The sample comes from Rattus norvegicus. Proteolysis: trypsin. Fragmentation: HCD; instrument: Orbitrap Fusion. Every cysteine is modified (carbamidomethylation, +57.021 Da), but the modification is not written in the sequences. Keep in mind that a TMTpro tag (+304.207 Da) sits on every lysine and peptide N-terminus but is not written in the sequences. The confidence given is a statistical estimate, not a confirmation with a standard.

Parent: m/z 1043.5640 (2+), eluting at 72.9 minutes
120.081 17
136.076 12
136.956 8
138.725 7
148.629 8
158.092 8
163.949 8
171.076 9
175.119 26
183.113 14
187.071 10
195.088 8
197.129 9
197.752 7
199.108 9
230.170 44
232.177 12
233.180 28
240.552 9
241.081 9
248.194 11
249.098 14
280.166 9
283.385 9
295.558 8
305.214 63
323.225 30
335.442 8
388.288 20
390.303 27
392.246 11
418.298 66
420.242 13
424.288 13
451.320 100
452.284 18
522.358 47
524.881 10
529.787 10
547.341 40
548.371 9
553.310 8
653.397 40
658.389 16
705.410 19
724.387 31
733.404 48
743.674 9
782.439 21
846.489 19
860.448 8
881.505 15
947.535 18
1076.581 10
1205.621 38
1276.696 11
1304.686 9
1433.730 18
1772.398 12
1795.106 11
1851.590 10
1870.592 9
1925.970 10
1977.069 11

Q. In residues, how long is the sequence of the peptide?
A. 13 residues.

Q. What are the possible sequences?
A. LEGELTEEVEMAK
Reliability: secure

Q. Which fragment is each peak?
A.
* 187.07 = internal EG
* 305.21 = cleaved tag
* 390.30 = a1+
* 418.30 = b1+
* 451.32 = y1+
* 522.36 = y2+
* 547.34 = b2+
* 653.40 = y3+
* 705.41 = a4+
* 733.40 = b4+
* 782.44 = y4+
* 846.49 = b5+
* 881.51 = y5+
* 947.54 = b6+
* 1076.58 = b7+
* 1205.62 = b8+
* 1276.70 = a9+
* 1304.69 = b9+
* 1433.73 = b10+

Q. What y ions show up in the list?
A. y1, y2, y3, y4 and y5.